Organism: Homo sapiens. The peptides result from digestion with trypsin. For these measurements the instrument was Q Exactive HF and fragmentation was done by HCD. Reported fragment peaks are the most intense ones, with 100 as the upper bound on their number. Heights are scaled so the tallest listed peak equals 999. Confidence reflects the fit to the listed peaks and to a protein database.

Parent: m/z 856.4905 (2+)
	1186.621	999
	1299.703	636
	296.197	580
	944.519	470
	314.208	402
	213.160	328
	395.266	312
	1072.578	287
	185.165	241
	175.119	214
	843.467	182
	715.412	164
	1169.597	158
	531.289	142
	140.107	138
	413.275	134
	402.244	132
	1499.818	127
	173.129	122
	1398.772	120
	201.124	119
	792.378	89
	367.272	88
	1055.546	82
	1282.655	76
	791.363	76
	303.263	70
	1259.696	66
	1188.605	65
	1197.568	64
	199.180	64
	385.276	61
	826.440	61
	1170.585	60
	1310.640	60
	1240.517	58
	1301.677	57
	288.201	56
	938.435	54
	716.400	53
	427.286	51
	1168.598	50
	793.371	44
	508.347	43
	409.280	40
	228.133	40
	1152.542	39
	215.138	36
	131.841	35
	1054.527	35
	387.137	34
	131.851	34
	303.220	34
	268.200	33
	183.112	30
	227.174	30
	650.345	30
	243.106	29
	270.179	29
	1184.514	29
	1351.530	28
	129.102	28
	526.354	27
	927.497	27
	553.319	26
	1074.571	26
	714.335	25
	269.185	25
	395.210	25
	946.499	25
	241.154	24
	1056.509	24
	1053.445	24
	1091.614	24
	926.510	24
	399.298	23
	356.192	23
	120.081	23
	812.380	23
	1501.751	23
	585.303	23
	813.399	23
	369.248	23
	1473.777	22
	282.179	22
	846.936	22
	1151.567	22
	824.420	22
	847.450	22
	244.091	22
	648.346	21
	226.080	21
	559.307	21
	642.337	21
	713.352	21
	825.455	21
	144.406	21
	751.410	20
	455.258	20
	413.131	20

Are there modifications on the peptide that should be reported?
Yes, as follows: propionylation on K10.

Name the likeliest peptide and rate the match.
VLTVINQTQK(prop)ENLR [90%]

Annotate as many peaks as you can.
1186.621 y9
1299.703 y10
296.197 b3-H2O
944.519 y7
314.208 b3
213.160 b2
395.266 b4-H2O
1072.578 y8
185.165 a2
175.119 y1
843.467 y6
715.412 y5
1169.597 y9-NH3
531.289 y4
413.275 b4
402.244 y3
1499.818 y12
173.129 int(TV-CO)
1398.772 y11
201.124 int(TV)
1055.546 y8-NH3
826.440 y6-NH3
288.201 y2
1168.598 y9-H2O
508.347 b5-H2O
228.133 int(IN)
215.138 int(LT)
183.112 int(TV-H2O)
650.345 y10++
526.354 b5
927.497 y7-NH3
926.510 y7-H2O
356.192 int(INQ)
585.303 y9-NH3++
244.091 int(EN)
226.080 int(EN-H2O)
825.455 y6-H2O
455.258 int(VINQ)

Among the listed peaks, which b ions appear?
b2, b3, b4 and b5.

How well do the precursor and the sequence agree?
Theory gives m/z 856.4887; the error is then +2.1 ppm.

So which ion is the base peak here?
Assignment for m/z 1186.621: y9, i.e. the last 9 residues (NQTQKENLR), charge 1+.